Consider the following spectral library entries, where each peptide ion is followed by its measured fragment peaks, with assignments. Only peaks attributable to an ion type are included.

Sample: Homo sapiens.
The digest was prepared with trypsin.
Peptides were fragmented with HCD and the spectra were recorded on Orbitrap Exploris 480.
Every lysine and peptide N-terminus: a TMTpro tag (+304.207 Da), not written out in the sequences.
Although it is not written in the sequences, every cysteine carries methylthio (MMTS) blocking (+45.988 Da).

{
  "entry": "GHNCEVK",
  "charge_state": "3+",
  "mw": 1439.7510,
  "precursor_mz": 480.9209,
  "ms2": {"110.071": [1000, "imm(H)"], "250.151": [381, "b(2)^2"], "298.167": [28, "b(3)-H2O^2"], "305.215": [298, "tag ion"], "307.173": [387, "b(3)^2"], "334.241": [26, "a(1)"], "362.236": [423, "b(1)"], "381.671": [61, "b(4)^2"], "451.320": [570, "y(1)"], "471.300": [115, "a(2)"], "499.295": [368, "b(2)"], "550.389": [130, "y(2)"], "613.336": [43, "b(3)"], "661.419": [29, "y(3)-H2O"], "679.431": [35, "y(3)"], "828.424": [44, "y(4)"]}
}
Estimated confidence: 0.98